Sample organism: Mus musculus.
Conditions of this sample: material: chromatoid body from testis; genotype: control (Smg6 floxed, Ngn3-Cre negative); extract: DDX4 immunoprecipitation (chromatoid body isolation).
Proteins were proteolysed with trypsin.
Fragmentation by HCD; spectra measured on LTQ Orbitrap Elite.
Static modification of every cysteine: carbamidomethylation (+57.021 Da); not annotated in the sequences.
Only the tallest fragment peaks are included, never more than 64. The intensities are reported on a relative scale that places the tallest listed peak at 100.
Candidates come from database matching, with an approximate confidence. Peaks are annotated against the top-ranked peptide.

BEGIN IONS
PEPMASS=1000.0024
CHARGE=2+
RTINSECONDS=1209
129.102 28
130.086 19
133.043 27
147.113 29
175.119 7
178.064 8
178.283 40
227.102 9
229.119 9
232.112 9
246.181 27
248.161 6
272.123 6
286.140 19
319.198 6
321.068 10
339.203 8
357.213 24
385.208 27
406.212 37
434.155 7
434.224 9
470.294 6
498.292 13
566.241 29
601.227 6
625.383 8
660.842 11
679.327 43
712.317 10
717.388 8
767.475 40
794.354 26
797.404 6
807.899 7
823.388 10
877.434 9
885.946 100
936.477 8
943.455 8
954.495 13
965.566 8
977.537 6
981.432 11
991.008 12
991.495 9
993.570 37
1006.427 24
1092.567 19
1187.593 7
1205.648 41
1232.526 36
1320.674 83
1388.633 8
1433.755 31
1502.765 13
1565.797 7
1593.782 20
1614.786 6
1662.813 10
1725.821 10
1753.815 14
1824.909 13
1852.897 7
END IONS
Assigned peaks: 147.113: y1; 246.181: y2; 406.212: y3; 566.241: y4; 679.327: y5; 794.354: y6; 1006.427: y8; 1232.526: y10; 1388.633: y11; 1614.786: y13; 807.899: y13++; 885.946: y15++; 943.455: y16++; 229.119: b2; 286.140: b3; 385.208: b4; 498.292: b5; 767.475: b7; 993.570: b9; 1205.648: b11; 1320.674: b12; 660.842: b12++; 1433.755: b13; 717.388: b13++; 1593.782: b14; 797.404: b14++; 1753.815: b15; 1852.897: b16; 129.102: y1-H2O; 130.086: y1-NH3; 877.434: y15-NH3++; 357.213: a4; 470.294: a5; 1565.797: a14; 1725.821: a15; 991.008: prec-H2O++; 991.495: prec-NH3++; 227.102: internal PE; 272.123: internal DGV; 321.068: internal CC; 434.155: internal LCC; 601.227: internal PDDLC; 133.043: imm C(cam)
Likeliest peptide: LDGVILRPEPDDLCCVK (0.99)
Formula: C85H143N23O28S2
Error: -0.6 ppm
Matched intensity: 80%
Bonds covered: 14 of 16
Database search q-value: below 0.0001
Protein match: Tudor domain-containing protein 6 (Tdrd6, P61407)
Protein positions: 536-552
Taxon: Mus musculus
Measured neutral mass: 1997.990 Da
Order not shown by the fragments: P8-E9, P10-D11